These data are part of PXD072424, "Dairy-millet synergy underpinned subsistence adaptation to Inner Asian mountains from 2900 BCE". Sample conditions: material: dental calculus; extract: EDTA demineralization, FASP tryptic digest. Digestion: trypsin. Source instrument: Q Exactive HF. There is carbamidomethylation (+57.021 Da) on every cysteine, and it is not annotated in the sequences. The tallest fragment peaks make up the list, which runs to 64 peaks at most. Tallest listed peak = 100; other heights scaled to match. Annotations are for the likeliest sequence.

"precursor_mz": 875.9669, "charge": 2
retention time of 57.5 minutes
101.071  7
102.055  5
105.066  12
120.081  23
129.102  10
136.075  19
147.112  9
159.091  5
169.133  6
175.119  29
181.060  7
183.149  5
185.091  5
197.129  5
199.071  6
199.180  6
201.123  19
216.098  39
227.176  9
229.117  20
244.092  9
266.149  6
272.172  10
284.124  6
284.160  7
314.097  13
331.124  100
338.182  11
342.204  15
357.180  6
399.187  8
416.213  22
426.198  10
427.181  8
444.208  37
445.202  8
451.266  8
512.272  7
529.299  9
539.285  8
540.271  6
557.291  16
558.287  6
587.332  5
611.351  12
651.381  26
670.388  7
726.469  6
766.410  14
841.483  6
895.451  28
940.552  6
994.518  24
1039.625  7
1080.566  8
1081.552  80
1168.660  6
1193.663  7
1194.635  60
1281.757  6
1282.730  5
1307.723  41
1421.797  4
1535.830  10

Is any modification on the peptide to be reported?
Yes, it bears deamidation on N10.

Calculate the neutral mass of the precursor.
First m/z − 1.00728, then × 2: 1749.919 Da.

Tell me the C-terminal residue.
Residue: arginine (R).

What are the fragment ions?
175.119 is y1; 338.182 is y2; 451.266 is y3; 651.381 is y5; 766.410 is y6; 895.451 is y7; 994.518 is y8; 1081.552 is y9; 1194.635 is y10; 1307.723 is y11; 1535.830 is y13; 216.098 is b2; 331.124 is b3; 444.208 is b4; 557.291 is b5; 199.071 is b2-NH3; 314.097 is b3-NH3; 426.198 is b4-H2O; 427.181 is b4-NH3; 539.285 is b5-H2O; 540.271 is b5-NH3; 416.213 is a4; 529.299 is a5; 199.180 is int IL-CO; 201.123 is int LS; 227.176 is int IL; 229.117 is int DI; 244.092 is int QD; 342.204 is int DIL; 357.180 is int QDI; 101.071 is immonium Q; 102.055 is immonium E; 136.075 is immonium Y

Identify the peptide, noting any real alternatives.
SQDILLSVEN[+0.9840]TVIYR (0.99)

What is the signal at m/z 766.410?
Peak at m/z 766.410, assigned y6: the last 6 residues (NTVIYR), charge 1+.

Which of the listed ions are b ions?
b2, b3, b4 and b5.

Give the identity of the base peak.
Assignment for m/z 331.124: b3, i.e. the first 3 residues (SQD), charge 1+.

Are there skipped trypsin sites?
Missed sites: 0.